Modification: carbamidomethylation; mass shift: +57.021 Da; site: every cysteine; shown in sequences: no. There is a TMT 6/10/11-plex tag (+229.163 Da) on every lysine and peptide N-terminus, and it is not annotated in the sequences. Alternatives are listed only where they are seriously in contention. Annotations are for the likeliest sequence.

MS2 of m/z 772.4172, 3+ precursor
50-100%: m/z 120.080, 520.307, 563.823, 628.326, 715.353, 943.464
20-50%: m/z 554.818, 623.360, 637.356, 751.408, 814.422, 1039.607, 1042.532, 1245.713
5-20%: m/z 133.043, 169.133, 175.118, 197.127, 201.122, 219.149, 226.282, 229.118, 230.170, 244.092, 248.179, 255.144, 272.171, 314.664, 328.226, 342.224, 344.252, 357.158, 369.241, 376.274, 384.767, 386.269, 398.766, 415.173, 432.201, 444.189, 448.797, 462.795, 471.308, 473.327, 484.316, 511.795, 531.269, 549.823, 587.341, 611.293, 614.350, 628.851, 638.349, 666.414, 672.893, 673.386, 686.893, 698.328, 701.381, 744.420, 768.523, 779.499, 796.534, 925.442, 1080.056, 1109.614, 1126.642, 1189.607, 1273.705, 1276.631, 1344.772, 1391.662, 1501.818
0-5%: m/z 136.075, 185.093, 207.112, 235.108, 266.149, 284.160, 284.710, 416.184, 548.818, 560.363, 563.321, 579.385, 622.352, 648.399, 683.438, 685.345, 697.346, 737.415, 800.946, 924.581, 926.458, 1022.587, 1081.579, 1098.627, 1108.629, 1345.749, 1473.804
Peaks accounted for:
y1 175.12
y2 272.17
y3 432.20
y4 531.27
y5 628.33
y5²⁺ 314.66
y6 715.35
y7 814.42
y8 943.46
y9 1042.53
y10 1189.61
y11 1276.63
y12 1391.66
b1 386.27
b4 683.44
b4²⁺ 342.22
b5²⁺ 398.77
b6 924.58
b6²⁺ 462.80
b7 1039.61
b7²⁺ 520.31
b8 1126.64
b8²⁺ 563.82
b9 1273.71
b9²⁺ 637.36
b10²⁺ 686.89
b11 1501.82
b11²⁺ 751.41
b12²⁺ 800.95
y2-NH3 255.14
y3-NH3 415.17
y5-NH3 611.29
y6-H2O 697.35
y6-NH3 698.33
b3-NH3 579.39
b4-NH3 666.41
b5-NH3 779.50
b7-NH3 1022.59
b7-NH3²⁺ 511.80
b8-H2O 1108.63
b8-NH3 1109.61
b8-H2O²⁺ 554.82
a9 1245.71
internal-PV-CO 169.13
internal-SP 185.09
internal-PV 197.13
internal-LS 201.12
internal-SF-CO 207.11
internal-VE 229.12
internal-SF 235.11
internal-QD 244.09
internal-VSP-H2O 266.15
internal-VSP 284.16
internal-PVC 357.16
internal-SPVC 444.19
imm. F 120.08
imm. C(cam) 133.04
whole tag 230.17
Putative peptide: RPLSIQDSFVEVSPVCPR
Match probability: 99%
PTMs: only the fixed ones; Molecular formula: C99[13C]4H168N27[15N]O30S; Precursor mass error: -0.4 ppm; Intensity explained: 78%; Species: Homo sapiens; Neutral mass: 2314.230 Da; Stretches of unproven order: P2-S4

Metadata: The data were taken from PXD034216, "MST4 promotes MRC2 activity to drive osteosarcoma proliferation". Organism(s): Homo sapiens. Sample details: strain: SaOS-2; material: osteosarcoma cells; tmt mix: MST4 overexpression and empty vector control, three replicates each. The digesting enzyme was trypsin. How were the spectra acquired? On Orbitrap Fusion, using HCD.